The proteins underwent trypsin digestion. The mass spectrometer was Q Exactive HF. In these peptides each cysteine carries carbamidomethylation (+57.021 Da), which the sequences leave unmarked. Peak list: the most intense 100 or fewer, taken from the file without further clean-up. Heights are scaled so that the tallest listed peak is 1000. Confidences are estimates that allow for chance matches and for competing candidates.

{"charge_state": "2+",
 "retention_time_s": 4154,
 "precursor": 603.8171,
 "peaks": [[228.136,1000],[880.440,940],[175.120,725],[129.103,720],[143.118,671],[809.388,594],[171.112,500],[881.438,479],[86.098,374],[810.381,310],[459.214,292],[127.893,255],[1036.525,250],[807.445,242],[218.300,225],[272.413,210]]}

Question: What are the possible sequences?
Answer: VAGVAGYLWDR
Chance of being right: 99%

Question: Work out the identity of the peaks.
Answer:
y(1)	175.120
y(6)	809.388
y(7)	880.440
y(9)	1036.525
b(2)	171.112
b(3)	228.136
a(2)	143.118
L/I immonium	86.098
y(7) 13C	881.438

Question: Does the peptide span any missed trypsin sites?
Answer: Zero missed sites.

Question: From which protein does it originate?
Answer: Immunoglobulin A1 protease (iga, Q59947, Streptococcus pneumoniae), residues 996 to 1006.

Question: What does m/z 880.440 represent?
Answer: m/z 880.440 corresponds to y(7), i.e. the last 7 residues (AGYLWDR), charge 1+.

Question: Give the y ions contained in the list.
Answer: y1, y6, y7 and y9.